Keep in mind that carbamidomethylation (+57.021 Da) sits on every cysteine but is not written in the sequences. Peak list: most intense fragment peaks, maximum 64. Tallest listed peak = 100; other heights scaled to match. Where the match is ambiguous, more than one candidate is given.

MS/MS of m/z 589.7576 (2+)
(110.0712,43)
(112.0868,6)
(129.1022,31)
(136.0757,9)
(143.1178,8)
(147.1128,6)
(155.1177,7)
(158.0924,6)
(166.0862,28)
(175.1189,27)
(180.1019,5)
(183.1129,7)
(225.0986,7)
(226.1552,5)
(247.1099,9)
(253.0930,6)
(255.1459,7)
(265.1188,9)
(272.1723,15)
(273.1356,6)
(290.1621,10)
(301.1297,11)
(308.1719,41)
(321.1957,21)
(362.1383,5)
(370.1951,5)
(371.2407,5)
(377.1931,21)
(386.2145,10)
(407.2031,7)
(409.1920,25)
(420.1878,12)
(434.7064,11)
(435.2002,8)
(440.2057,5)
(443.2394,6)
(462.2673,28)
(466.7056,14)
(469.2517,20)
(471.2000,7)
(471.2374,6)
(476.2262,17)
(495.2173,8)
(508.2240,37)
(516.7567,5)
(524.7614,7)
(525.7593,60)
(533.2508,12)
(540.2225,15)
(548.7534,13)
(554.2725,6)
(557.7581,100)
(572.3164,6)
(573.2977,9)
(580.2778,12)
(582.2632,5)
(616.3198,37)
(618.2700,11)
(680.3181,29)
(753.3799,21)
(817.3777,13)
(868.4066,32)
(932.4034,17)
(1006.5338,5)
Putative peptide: VM[Oxidation]DHFM[Oxidation]NPR
Posterior probability: 0.99
Formula: C49H75N15O15S2; Explained intensity: 55%; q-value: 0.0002; Measured neutral mass: 1177.501 Da; Residues the ladder does not order: none
Matched peaks:
175.1189 → y1
272.1723 → y2
386.2145 → y3
533.2508 → y4
680.3181 → y5
817.3777 → y6
409.1920 → y6 2+
932.4034 → y7
466.7056 → y7 2+
540.2225 → y8 2+
247.1099 → b2
362.1383 → b3
158.0924 → y1-NH3
255.1459 → y2-NH3
469.2517 → y4-CH4SO
616.3198 → y5-CH4SO
753.3799 → y6-CH4SO
377.1931 → y6-CH4SO 2+
868.4066 → y7-CH4SO
434.7064 → y7-CH4SO 2+
508.2240 → y8-CH4SO 2+
183.1129 → b2-CH4SO
435.2002 → b4-CH4SO
582.2632 → b5-CH4SO
557.7581 → p-CH4SO 2+
110.0712 → imm(H)
112.0868 → imm(R-NH3)

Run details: The digesting enzyme was trypsin. Instrument = Orbitrap Exploris 480; fragmentation = HCD.